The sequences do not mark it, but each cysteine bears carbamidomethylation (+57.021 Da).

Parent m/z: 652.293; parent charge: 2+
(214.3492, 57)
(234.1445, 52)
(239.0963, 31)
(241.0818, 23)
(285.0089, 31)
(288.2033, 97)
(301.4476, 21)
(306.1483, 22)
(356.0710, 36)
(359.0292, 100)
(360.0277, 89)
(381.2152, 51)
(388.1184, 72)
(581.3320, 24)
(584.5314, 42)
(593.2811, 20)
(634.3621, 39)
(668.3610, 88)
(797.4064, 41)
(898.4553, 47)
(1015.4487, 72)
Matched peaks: 234.1445 [y2 +SK], 381.2152 [y3 +F], 581.3320 [y4 +K[Lactyl]], 668.3610 [y5 +S], 797.4064 [y6 +E], 898.4553 [y7 +T], 241.0818 [b2-H2O], 388.1184 [b3-H2O]
Suggested sequence: EEM[Oxidation]TESK[Lactyl]FSK [fairly confident]
Modifications: oxidation on M3 and lactylation on K7
Chemical formula: C54H86N12O23S
Matched intensity: 38%
Bond coverage: 6 of 9
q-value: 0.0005
Protein: U2 snRNP-associated SURP motif-containing protein (U2SURP, O15042)
Protein positions: 823-832
Precursor neutral mass: 1302.571 Da

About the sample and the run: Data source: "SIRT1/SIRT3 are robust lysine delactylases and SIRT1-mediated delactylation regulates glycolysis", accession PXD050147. The sample is from Homo sapiens. The sample: strain: HepG2; material: cells; health: hepatoblastoma; genotype: SIRT1 knockout; extract: lysine lactylation peptide enrichment (pan anti-Kla). Proteins were subjected to digestion with trypsin. Instrument: Q Exactive HF (fragmentation by HCD).